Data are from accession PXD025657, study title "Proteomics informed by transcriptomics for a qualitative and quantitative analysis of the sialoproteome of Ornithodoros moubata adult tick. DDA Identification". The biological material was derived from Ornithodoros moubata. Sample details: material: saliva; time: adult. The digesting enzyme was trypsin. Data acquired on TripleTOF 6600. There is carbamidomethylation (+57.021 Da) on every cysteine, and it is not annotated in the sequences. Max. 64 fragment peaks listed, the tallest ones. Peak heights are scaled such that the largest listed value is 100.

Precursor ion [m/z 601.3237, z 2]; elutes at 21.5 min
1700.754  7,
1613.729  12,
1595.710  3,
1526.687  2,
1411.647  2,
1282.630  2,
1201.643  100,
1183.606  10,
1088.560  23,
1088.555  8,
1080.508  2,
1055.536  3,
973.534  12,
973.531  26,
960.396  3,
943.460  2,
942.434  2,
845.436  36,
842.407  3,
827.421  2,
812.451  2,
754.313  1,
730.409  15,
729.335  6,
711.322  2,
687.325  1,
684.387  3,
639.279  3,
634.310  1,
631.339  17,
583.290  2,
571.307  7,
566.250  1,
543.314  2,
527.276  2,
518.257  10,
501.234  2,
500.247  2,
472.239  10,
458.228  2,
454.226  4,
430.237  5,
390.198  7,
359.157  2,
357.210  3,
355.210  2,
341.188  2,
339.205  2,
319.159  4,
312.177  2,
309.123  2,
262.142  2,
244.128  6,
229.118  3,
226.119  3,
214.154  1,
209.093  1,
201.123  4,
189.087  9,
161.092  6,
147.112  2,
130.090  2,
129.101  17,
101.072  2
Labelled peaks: 147.112 y1 +K; 262.142 y2 +D; 319.159 y3 +G; 390.198 y4 +A; 518.257 y5 +Q; 631.339 y6 +I; 730.409 y7 +V; 845.436 y8 +D; 973.531 y9 +K; 1088.560 y10 +D; 229.118 b2 +ID; 357.210 b3 +K; 472.239 b4 +D; 571.307 b5 +V; 684.387 b6 +I; 812.451 b7 +Q; 1055.536 b10 +AGD; 129.101 y1-H2O; 244.128 y2-H2O; 500.247 y5-H2O; 501.234 y5-NH3; 827.421 y8-H2O; 339.205 b3-H2O; 454.226 b4-H2O; 201.123 a2; 543.314 a5; 1201.643 precursor; 359.157 int DKD; 458.228 int DKDV; 101.072 Q immonium
Putative IDs:
* IDKDVIQAGDK [firm]
Modified residues: none
Formula: C51H88N14O19
Calculated monoisotopic mass: 1200.6350 Da
Error: -1.8 ppm
Share of listed intensity explained: 72%
Protein match: Glyoxylate reductase/hydroxypyruvate reductase (A0A1Z5L9F8)
Residues: 60-70
Measured neutral mass: 1200.633 Da
Order taken from the database: none